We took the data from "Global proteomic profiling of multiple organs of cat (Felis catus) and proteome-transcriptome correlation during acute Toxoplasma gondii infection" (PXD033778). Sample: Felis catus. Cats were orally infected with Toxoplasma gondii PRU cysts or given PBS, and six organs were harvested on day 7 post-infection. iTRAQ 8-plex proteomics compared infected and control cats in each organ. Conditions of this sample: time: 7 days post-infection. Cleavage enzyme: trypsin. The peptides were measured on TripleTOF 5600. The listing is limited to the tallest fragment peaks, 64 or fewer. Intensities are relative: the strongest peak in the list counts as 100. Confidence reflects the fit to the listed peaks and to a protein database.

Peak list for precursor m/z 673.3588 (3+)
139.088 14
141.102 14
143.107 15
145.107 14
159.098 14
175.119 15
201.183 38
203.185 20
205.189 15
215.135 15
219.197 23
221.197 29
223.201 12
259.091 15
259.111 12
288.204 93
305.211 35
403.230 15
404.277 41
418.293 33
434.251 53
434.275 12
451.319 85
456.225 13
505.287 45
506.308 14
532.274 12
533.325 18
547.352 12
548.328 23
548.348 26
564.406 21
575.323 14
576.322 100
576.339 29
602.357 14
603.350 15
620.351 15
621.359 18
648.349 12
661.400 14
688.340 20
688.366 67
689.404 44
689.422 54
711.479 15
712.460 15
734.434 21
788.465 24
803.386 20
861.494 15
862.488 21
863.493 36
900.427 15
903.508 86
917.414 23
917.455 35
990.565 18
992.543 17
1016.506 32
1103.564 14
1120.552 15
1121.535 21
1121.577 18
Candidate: [+304.2054]-EAALVDVVNDGVEDLR
Confidence in the match: high
Modifications: an iTRAQ 8-plex tag on the N-terminus
Formula: C79[13C]7H144N23[15N]O31
Calculated monoisotopic mass: 2017.0635 Da
Share of listed intensity explained: 40%
Cleavages seen: 13 of 15
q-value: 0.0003
Source protein: glutathione transferase (GSTP1, A0ABI7Z468)
Location: 314-329
Species: Felis catus
Neutral mass: 2017.055 Da
Stretches of unproven order: V5-D6, G11-V12
Peak annotations: 576.322 b3+, 288.204 y2+, 903.508 b6+, 688.366 y6+, 689.422 b4+, 434.251 b1+, 505.287 b2+, 305.211 whole tag, 1016.506 y9+, 917.414 y8+, 548.328 a3+, 803.386 y7+, 175.119 y1+, 403.230 y3+, 532.274 y4+